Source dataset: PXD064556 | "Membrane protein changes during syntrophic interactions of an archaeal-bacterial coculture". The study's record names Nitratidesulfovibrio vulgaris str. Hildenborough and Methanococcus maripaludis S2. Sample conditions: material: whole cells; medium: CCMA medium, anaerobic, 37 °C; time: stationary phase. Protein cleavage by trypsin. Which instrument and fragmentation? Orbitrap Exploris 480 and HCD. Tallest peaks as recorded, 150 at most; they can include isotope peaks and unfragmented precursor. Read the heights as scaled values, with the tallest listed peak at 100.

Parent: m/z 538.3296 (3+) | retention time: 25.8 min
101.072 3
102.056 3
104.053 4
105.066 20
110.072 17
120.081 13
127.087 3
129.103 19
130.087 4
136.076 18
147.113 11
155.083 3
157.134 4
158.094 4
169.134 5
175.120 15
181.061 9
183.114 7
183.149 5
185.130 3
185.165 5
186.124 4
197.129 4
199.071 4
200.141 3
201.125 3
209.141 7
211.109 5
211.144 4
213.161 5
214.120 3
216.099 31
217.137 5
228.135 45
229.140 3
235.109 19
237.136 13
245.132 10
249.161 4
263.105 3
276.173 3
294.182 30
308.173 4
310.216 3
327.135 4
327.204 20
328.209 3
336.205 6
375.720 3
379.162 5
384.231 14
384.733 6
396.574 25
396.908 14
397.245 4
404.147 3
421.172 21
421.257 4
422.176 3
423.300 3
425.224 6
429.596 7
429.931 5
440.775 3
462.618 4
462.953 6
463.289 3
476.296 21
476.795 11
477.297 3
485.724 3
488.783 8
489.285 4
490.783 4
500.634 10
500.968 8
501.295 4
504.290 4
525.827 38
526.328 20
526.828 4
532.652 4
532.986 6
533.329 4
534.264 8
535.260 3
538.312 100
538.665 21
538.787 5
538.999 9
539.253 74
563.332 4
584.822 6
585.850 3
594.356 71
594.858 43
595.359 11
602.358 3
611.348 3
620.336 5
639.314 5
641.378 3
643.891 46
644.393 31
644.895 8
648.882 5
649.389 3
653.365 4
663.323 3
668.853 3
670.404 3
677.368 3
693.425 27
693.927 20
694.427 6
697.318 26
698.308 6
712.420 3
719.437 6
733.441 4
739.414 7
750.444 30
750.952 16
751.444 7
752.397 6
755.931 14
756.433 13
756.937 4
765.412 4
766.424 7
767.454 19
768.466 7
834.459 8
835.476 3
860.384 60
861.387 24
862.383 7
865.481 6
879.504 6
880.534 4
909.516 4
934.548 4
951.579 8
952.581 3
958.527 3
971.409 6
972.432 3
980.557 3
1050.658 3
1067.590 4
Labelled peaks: y(1) +R at 175.12, y(5) at 670.40, y(6) +P at 767.45, y(6)^2 at 384.23, y(7) +L at 880.53, y(7)^2 at 440.78, y(8) +A at 951.58, y(8)^2 at 476.30, y(9)^2 +V at 525.83, y(10)^2 +H at 594.36, y(11)^2 +V at 643.89, y(11)^3 at 429.60, y(12)^2 +V at 693.43, y(12)^3 at 462.62, y(13)^2 +N at 750.44, y(13)^3 at 500.63, b(2) +LN at 228.14, b(3) +V at 327.20, b(5) +VH at 563.33, b(7) +VA at 733.44, y(1)-NH3 at 158.09, y(6)-NH3^2 at 375.72, y(8)-NH3 at 934.55, b(2)-NH3 at 211.11, a(2) at 200.14, p-NH3^3 at 532.65, internal-AL-CO at 157.13, internal-LP-CO at 183.15, internal-AL at 185.13, internal-NV-CO at 186.12, internal-VH-CO at 209.14, internal-LP at 211.14, internal-NV at 214.12, internal-VH at 237.14, internal-HVA at 308.17, internal-VVH at 336.21, internal-HVAL at 421.26, imm E at 102.06, imm H at 110.07, b(2) isotope at 229.14, b(3) isotope at 328.21, y(6)^2 isotope at 384.73, y(11)^3 isotope at 429.93, y(12)^3 isotope at 462.95, y(12)^3 2nd isotope at 463.29, y(8)^2 isotope at 476.80, y(8)^2 2nd isotope at 477.30, y(13)^3 isotope at 500.97, y(9)^2 isotope at 526.33, y(9)^2 2nd isotope at 526.83, p-NH3^3 isotope at 532.99, y(10)^2 isotope at 594.86, y(10)^2 2nd isotope at 595.36, y(11)^2 isotope at 644.39, y(11)^2 2nd isotope at 644.90, y(12)^2 isotope at 693.93, y(12)^2 2nd isotope at 694.43, y(13)^2 isotope at 750.95, y(8) isotope at 952.58
Peptide: LNVVHVALPPLRER, 99%
Monoisotopic mass: 1611.9573 Da | Precursor error: +6.0 ppm | Backbone bonds with an ion: 10 of 13 | Source protein: Sigma-54 dependent transcriptional regulator/response regulator (DVU_3220, Q725H6) | Protein positions: 306-319 | Protein's organism: Nitratidesulfovibrio vulgaris | Residues whose order the peaks leave open: P10-E13
Looks chimeric with: DFNATSAGIHVDGLAK, charge 3, m/z 539.28; its peaks: y(1) at 147.11, b(2) at 263.11, y(7) at 739.41, y(9) at 909.52, y(10) at 980.56, y(11) at 1067.59